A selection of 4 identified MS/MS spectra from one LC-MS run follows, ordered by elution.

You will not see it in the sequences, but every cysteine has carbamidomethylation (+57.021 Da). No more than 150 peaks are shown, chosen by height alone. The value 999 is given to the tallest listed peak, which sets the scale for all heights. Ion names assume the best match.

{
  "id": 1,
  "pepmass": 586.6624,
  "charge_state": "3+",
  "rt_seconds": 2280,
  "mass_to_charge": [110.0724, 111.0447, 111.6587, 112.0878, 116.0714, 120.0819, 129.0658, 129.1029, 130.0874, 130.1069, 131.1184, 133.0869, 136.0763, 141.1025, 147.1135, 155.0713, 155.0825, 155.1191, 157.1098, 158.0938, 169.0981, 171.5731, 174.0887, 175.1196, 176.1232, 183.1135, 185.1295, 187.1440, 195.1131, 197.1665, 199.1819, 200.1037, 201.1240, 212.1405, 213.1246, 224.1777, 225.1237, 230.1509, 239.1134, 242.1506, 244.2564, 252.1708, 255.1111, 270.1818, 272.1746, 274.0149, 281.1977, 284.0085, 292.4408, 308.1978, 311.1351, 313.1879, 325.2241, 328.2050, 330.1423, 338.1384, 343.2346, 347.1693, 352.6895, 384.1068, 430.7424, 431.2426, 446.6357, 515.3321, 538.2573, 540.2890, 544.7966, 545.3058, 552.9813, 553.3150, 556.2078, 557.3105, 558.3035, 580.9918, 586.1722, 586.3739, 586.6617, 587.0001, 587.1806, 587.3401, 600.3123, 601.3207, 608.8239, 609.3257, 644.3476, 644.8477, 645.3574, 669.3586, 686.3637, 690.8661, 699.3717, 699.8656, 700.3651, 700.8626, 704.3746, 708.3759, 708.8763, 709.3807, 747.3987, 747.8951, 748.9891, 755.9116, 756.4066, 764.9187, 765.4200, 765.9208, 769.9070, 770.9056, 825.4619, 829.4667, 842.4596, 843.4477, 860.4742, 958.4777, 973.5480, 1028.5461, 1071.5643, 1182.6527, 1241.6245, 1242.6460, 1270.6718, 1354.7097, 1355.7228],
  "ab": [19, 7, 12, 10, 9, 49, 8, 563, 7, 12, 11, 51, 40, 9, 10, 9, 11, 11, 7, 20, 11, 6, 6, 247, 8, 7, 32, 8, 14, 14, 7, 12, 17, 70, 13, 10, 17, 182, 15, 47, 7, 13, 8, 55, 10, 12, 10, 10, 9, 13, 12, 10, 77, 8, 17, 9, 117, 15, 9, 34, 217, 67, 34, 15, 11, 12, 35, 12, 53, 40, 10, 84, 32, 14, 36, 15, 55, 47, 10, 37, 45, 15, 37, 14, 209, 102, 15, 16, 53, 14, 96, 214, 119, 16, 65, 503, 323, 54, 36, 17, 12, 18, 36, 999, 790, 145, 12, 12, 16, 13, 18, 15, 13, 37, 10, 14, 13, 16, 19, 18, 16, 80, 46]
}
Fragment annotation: 175.1196 y1 +R, 347.1693 y3 +GD, 174.0887 y3²⁺, 557.3105 y5 +PI, 704.3746 y6 +F, 352.6895 y6²⁺, 860.4742 y7 +R, 430.7424 y7²⁺, 544.7966 y9²⁺ +ID, 608.8239 y10²⁺ +Q, 644.3476 y11²⁺ +A, 708.3759 y12²⁺ +Q, 764.9187 y13²⁺ +I, 552.9813 y14³⁺ +K, 230.1509 b2 +TK, 343.2346 b3 +I, 157.1098 y1-H2O, 158.0938 y1-NH3, 330.1423 y3-NH3, 686.3637 y6-H2O, 842.4596 y7-H2O, 843.4477 y7-NH3, 958.4777 y8-NH3, 1071.5643 y9-NH3, 600.3123 y10-NH3²⁺, 1270.6718 y11-NH3, 699.3717 y12-H2O²⁺, 699.8656 y12-NH3²⁺, 755.9116 y13-H2O²⁺, 756.4066 y13-NH3²⁺, 212.1405 b2-H2O, 213.1246 b2-NH3, 325.2241 b3-H2O, 580.9918 parent-NH3³⁺, 586.6617 parent³⁺, 200.1037 int(QA), 242.1506 int(IQ), 313.1879 int(IQA), 112.0878 imm(R-NH3), 120.0819 imm(F), 176.1232 y1+i, 431.2426 y7²⁺+i, 553.3150 y14³⁺+i, 587.0001 parent³⁺+i, 587.3401 parent³⁺+2i, 609.3257 y10²⁺+i, 644.8477 y11²⁺+i, 700.3651 y12-NH3²⁺+i, 700.8626 y12-NH3²⁺+2i, 708.8763 y12²⁺+i, 709.3807 y12²⁺+2i, 765.4200 y13²⁺+i, 765.9208 y13²⁺+2i
Assignment: TKIQAQIDRFPIGDR
Probability: 0.99
Other contenders: nothing close
Mods: none
Error: +4.0 ppm
Explained intensity: 76%
Protein match: Ran-binding protein 9 (RANBP9, Q96S59)

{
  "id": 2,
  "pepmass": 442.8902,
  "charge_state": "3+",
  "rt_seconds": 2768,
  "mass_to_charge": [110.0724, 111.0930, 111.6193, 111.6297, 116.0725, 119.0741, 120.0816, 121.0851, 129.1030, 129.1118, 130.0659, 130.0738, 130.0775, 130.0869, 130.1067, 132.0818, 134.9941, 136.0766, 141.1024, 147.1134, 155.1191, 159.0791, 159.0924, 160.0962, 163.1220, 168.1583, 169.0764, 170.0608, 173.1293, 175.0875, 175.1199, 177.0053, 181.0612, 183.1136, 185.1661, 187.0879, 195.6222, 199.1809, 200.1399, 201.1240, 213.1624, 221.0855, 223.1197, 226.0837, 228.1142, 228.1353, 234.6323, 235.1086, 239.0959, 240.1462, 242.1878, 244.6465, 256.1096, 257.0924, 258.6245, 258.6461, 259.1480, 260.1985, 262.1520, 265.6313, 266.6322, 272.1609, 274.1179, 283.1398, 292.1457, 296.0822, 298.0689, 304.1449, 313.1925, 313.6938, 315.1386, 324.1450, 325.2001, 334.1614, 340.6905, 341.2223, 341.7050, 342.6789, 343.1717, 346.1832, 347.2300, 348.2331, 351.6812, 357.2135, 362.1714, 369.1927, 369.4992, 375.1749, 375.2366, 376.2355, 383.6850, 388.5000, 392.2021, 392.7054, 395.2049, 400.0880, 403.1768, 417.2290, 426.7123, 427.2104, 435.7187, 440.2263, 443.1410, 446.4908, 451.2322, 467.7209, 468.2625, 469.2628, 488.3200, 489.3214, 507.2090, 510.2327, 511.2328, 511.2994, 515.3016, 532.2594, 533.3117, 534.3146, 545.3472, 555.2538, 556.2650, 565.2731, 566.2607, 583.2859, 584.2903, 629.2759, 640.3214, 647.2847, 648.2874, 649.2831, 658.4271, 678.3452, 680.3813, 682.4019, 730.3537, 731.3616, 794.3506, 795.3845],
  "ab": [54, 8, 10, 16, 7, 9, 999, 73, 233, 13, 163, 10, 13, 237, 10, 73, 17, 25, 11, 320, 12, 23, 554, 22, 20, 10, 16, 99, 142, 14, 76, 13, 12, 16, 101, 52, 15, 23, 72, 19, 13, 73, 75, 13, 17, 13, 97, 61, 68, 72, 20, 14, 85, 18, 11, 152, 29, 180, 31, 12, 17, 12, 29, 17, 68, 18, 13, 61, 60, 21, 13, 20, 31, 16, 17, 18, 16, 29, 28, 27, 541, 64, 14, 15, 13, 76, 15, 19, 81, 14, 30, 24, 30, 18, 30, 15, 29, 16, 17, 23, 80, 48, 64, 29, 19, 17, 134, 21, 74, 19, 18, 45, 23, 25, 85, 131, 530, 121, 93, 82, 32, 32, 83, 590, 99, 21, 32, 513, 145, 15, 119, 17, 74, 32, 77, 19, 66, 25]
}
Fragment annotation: 147.1134 y1 +K, 260.1985 y2 +L, 347.2300 y3 +S, 533.3117 y4 +W, 680.3813 y5 +F, 340.6905 y5²⁺, 304.1449 b2 +M[+15.9949]R, 417.2290 b3 +L, 532.2594 b4 +D, 266.6322 b4²⁺, 647.2847 b5 +D, 324.1450 b5²⁺, 794.3506 b6 +F, 129.1030 y1-H2O, 130.0869 y1-NH3, 242.1878 y2-H2O, 515.3016 y4-H2O, 258.6461 y4-NH3²⁺, 240.1462 b2-CH4SO, 583.2859 b5-CH4SO, 629.2759 b5-H2O, 315.1386 b5-H2O²⁺, 730.3537 b6-CH4SO, 173.1293 int(SL-CO), 183.1136 int(SL-H2O), 201.1240 int(SL), 256.1096 int(WS-H2O), 274.1179 int(WS), 120.0816 imm(F), 159.0924 imm(W), 121.0851 imm(F)+i, 160.0962 imm(W)+i, 259.1480 y4-NH3²⁺+i, 348.2331 y3+i, 534.3146 y4+i, 584.2903 b5-CH4SO+i, 648.2874 b5+i, 731.3616 b6-CH4SO+i
Assignment: M[+15.9949]RLDDFWSLK
Probability: 0.99
Other contenders: nothing close
Mods: oxidation on M1
Error: +3.7 ppm
Explained intensity: 64%
Protein match: Muskelin (MKLN1, Q9UL63)

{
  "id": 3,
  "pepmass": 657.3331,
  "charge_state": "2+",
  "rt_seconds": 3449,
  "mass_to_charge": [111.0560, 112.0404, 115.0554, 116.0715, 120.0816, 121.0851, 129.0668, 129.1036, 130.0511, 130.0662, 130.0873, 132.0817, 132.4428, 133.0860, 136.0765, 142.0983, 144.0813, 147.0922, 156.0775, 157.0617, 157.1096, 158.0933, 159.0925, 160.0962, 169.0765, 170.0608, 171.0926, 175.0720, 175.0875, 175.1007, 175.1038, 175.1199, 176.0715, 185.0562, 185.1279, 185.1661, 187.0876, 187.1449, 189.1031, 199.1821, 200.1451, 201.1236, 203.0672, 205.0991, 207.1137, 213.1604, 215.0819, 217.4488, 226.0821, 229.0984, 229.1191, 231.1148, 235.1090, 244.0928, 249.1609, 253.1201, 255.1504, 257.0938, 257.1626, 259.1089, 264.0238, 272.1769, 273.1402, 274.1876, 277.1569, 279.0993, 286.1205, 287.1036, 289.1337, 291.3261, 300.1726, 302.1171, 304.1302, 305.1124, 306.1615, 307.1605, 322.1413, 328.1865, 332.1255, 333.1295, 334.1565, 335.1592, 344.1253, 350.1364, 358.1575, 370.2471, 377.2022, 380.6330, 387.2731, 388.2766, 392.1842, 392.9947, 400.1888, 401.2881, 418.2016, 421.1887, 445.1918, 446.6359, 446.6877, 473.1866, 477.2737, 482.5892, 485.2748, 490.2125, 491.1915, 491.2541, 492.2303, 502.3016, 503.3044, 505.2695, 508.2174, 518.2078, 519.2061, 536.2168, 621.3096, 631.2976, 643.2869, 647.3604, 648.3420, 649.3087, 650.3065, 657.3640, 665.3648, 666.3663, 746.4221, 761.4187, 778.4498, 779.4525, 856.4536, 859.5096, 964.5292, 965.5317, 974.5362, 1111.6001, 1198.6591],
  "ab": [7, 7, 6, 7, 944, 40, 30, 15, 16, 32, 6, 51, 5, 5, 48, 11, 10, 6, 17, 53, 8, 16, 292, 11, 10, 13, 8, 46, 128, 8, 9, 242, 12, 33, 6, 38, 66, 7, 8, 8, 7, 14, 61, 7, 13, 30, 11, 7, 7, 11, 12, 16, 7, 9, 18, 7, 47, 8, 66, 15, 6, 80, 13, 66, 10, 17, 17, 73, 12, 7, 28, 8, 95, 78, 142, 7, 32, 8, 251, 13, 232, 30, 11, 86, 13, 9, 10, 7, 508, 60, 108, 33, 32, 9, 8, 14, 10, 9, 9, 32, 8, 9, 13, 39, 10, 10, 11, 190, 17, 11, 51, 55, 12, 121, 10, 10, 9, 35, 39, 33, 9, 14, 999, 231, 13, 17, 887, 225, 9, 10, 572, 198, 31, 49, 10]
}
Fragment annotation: 175.1199 y1 +R, 274.1876 y2 +V, 387.2731 y3 +I, 502.3016 y4 +D, 665.3648 y5 +Y, 778.4498 y6 +I, 964.5292 y7 +W, 1111.6001 y8 +F, 203.0672 b2 +N[+0.9840]S, 350.1364 b3 +F, 536.2168 b4 +W, 157.1096 y1-H2O, 158.0933 y1-NH3, 257.1626 y2-NH3, 370.2471 y3-NH3, 485.2748 y4-NH3, 647.3604 y5-H2O, 648.3420 y5-NH3, 761.4187 y6-NH3, 185.0562 b2-H2O, 332.1255 b3-H2O, 518.2078 b4-H2O, 175.0720 a2, 322.1413 a3, 185.1661 int(IV-CO), 201.1236 int(DI-CO), 207.1137 int(SF-CO), 213.1604 int(IV), 229.1191 int(DI), 235.1090 int(SF), 249.1609 int(IY-CO), 272.1769 int(WI-CO), 277.1569 int(IY), 279.0993 int(YD), 300.1726 int(WI), 306.1615 int(FW-CO), 328.1865 int(DIV), 334.1565 int(FW), 392.1842 int(IYD), 421.1887 int(SFW), 491.2541 int(YDIV), 505.2695 int(IYDI), 120.0816 imm(F), 136.0765 imm(Y), 159.0925 imm(W), 121.0851 imm(F)+i, 160.0962 imm(W)+i, 333.1295 b3-H2O+i, 335.1592 int(FW)+i, 388.2766 y3+i, 503.3044 y4+i, 519.2061 b4-H2O+i, 666.3663 y5+i, 779.4525 y6+i, 965.5317 y7+i
Assignment: N[+0.9840]SFWIYDIVR
Probability: 0.99
Other contenders: nothing close
Mods: deamidation on N1
Error: +4.9 ppm
Explained intensity: 83%
Protein match: Muskelin (MKLN1, Q9UL63)

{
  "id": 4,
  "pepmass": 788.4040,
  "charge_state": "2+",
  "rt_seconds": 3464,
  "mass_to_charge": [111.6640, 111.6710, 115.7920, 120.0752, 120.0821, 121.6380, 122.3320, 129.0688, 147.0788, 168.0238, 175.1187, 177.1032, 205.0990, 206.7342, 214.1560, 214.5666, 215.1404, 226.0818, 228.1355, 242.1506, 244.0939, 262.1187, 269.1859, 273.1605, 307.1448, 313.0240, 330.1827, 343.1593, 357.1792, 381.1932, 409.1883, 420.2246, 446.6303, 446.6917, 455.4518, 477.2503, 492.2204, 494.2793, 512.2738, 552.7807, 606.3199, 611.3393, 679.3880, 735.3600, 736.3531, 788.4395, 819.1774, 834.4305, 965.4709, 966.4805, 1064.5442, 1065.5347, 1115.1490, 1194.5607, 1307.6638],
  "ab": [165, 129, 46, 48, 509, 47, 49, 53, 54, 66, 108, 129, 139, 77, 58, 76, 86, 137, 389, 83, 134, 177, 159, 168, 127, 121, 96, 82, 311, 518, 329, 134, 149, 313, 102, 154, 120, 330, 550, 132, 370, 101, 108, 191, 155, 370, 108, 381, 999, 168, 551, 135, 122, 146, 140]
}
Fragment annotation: 175.1187 y1 +R, 606.3199 y4 +HFF, 735.3600 y5 +E, 834.4305 y6 +V, 965.4709 y7 +M, 1064.5442 y8 +V, 269.1859 b2 +[+42.0106]-LL, 512.2738 b4 +NE, 611.3393 b5 +V, 357.1792 int(LNE), 120.0821 imm(F), 966.4805 y7+i
Assignment: [+42.0106]-LLNEVMVEHFFR
Probability: 0.99
Other contenders: nothing close
Mods: acetylation on the N-terminus
Error: +1.2 ppm
Explained intensity: 41%
Protein match: E3 ubiquitin-protein transferase RMND5A (RMND5A, Q9H871)

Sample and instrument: The sample comes from Homo sapiens. Enzymatic digestion was performed using trypsin. Frag. method: HCD.